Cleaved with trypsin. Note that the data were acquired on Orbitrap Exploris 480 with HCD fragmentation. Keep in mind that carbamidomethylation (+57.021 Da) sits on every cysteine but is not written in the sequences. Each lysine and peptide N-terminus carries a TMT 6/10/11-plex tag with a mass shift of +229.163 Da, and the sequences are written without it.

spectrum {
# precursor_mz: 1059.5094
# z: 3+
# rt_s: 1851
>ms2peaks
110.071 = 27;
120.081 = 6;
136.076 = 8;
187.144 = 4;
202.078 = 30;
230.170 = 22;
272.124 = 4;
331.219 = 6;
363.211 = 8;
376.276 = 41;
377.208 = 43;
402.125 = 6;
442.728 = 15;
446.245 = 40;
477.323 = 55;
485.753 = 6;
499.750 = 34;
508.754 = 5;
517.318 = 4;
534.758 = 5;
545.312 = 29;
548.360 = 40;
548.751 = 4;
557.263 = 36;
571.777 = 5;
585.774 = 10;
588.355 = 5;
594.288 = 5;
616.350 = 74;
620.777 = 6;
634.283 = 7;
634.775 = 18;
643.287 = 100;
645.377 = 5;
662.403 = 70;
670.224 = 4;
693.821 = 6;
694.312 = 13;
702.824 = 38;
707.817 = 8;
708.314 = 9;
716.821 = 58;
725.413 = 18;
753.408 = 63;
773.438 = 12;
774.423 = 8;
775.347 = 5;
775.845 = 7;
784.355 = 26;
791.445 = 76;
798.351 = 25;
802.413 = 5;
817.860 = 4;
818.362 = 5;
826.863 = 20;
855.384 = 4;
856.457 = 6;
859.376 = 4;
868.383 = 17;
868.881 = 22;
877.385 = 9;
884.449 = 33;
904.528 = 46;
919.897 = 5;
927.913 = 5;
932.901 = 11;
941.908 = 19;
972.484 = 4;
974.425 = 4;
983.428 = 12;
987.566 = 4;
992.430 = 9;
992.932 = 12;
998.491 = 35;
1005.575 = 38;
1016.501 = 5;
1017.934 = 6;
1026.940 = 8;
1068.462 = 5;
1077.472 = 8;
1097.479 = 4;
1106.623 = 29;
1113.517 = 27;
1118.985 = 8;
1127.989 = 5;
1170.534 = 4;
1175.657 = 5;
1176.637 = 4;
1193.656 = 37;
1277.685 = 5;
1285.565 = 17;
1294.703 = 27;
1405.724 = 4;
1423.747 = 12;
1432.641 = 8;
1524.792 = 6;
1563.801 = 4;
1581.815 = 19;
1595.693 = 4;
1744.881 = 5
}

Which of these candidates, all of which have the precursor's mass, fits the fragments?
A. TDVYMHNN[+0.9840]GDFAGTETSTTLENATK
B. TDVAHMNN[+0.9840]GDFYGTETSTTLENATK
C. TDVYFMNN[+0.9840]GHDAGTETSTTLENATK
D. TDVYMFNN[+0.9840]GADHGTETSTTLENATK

Option B, TDVAHMNN[+0.9840]GDFYGTETSTTLENATK.

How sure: firm
Assignments: [(110.071, "imm(H)"), (120.081, "imm(F)"), (136.076, "imm(Y)"), (230.170, "tag ion"), (331.219, "b1+"), (376.276, "y1+"), (377.208, "b5++"), (402.125, "internal-NN[+0.9840]GD"), (442.728, "b6++"), (446.245, "b2+"), (477.323, "y2+"), (499.750, "b7++"), (517.318, "a3+"), (545.312, "b3+"), (548.360, "y3+"), (548.751, "b8-NH3++"), (557.263, "b8++"), (585.774, "b9++"), (588.355, "a4+"), (616.350, "b4+"), (634.283, "b10-H2O++"), (634.775, "b10-NH3++"), (643.287, "b10++"), (645.377, "y4-NH3+"), (662.403, "y4+"), (707.817, "b11-H2O++"), (708.314, "b11-NH3++"), (716.821, "b11++"), (725.413, "a5+"), (753.408, "b5+"), (773.438, "y5-H2O+"), (774.423, "y5-NH3+"), (791.445, "y5+"), (798.351, "b12++"), (817.860, "b13-H2O++"), (818.362, "b13-H2O++ M+1"), (826.863, "b13++"), (856.457, "a6+"), (868.383, "b14-H2O++"), (868.881, "b14-NH3++"), (877.385, "b14++"), (884.449, "b6+"), (904.528, "y6+"), (932.901, "b15-H2O++"), (941.908, "b15++"), (983.428, "b16-H2O++"), (987.566, "y7-H2O+"), (992.430, "b16++"), (992.932, "b16++ M+1"), (998.491, "b7+"), (1005.575, "y7+"), (1026.940, "b17-H2O++"), (1077.472, "b18-H2O++"), (1106.623, "y8+"), (1113.517, "b8+"), (1127.989, "b19-H2O++"), (1170.534, "b9+"), (1176.637, "y9-NH3+"), (1193.656, "y9+"), (1277.685, "y10-NH3+"), (1285.565, "b10+"), (1294.703, "y10+"), (1405.724, "y11-H2O+"), (1423.747, "y11+"), (1432.641, "b11+"), (1524.792, "y12+"), (1563.801, "y13-H2O+"), (1581.815, "y13+"), (1595.693, "b12+"), (1744.881, "y14+")]